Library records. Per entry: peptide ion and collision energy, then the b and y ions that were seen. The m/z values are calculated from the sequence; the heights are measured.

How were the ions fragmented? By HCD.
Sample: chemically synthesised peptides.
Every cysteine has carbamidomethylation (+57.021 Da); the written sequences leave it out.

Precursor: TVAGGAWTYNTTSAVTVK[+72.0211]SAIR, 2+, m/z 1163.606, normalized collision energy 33
[175.119:100.00] [y1]
[201.123:15.34] [b2]
[446.272:10.14] [y4]
[646.388:10.49] [y5]
[846.504:21.77] [y7]
[1016.610:10.44] [y9]
[1103.642:16.98] [y10]
[1204.690:15.66] [y11]
[1419.780:22.92] [y13]
[1582.844:20.50] [y14]
[1683.891:25.37] [y15]
[1869.970:13.23] [y16]

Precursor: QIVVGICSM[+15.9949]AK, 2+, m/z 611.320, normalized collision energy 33
[147.113:49.58] [y1]
[218.150:17.53] [y2]
[242.150:100.00] [b2]
[341.218:62.99] [b3]
[365.185:12.98] [y3]
[391.680:10.98] [y7^2]
[440.287:11.49] [b4]
[452.217:49.46] [y4]
[782.354:27.08] [y7]

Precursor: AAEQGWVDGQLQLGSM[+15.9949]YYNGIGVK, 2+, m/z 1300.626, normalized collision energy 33
[147.113:99.80] [y1]
[272.124:74.02] [b3]
[303.203:95.02] [y3]
[400.183:56.25] [b4]
[587.351:84.08] [y6]
[643.283:78.37] [b6]
[913.478:73.54] [y8]
[1204.567:100.00] [y11]

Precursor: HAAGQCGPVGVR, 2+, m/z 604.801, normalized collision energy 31
[175.119:46.95] [y1]
[209.103:100.00] [b2]
[274.187:1.57] [y2]
[280.140:9.90] [b3]
[313.129:0.96] [b6^2]
[331.209:7.86] [y3]
[337.162:4.13] [b4]
[430.277:3.32] [y4]
[465.235:13.07] [y9^2]
[527.330:4.04] [y5]
[584.352:7.53] [y6]
[625.251:2.29] [b6]
[682.273:1.73] [b7]
[744.382:6.56] [y7]
[779.325:1.01] [b8]
[872.441:1.79] [y8]
[878.394:2.11] [b9]
[929.462:24.41] [y9]
[935.415:4.24] [b10]
[1000.499:46.58] [y10]
[1071.536:38.67] [y11]

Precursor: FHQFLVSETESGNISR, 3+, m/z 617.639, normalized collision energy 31
[143.071:13.21] [b2^2]
[175.119:50.78] [y1]
[262.151:24.18] [y2]
[285.135:36.06] [b2]
[386.711:1.55] [b6^2]
[413.193:14.58] [b3]
[489.278:9.04] [y4]
[545.272:6.35] [b9^2]
[546.299:58.84] [y5]
[560.262:23.03] [b4]
[609.793:13.72] [b10^2]
[633.331:100.00] [y6]
[673.346:54.20] [b5]
[762.374:40.53] [y7]
[772.414:39.43] [b6]
[859.446:11.72] [b7]
[863.422:43.90] [y8]
[988.489:15.60] [b8]
[1089.536:6.99] [b9]

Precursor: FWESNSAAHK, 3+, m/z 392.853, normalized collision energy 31
[142.589:1.23] [y2^2]
[147.113:100.00] [y1]
[178.108:5.40] [y3^2]
[213.627:4.78] [y4^2]
[257.143:23.89] [y5^2]
[284.172:58.64] [y2]
[334.155:81.25] [b2]
[355.209:90.48] [y3]
[357.680:18.20] [y7^2]
[422.201:29.59] [y8^2]
[426.246:88.92] [y4]
[463.198:25.02] [b3]
[513.278:74.07] [y5]
[515.241:25.85] [y9^2]
[550.230:11.91] [b4]
[627.321:29.17] [y6]
[664.273:4.48] [b5]
[714.353:70.65] [y7]
[751.305:9.80] [b6]
[822.342:2.23] [b7]
[843.396:25.42] [y8]

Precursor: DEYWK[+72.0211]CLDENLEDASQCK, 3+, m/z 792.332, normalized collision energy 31
[147.113:44.56] [y1]
[245.077:100.00] [b2]
[354.653:24.15] [y6^2]
[408.140:27.86] [b3]
[435.202:23.97] [y3]
[475.716:4.40] [y8^2]
[594.219:1.48] [b4]
[708.298:20.58] [y6]
[769.827:3.92] [b11^2]
[794.336:29.35] [b5]
[837.341:2.11] [y7]
[891.388:4.47] [y14^2]
[984.427:3.45] [y15^2]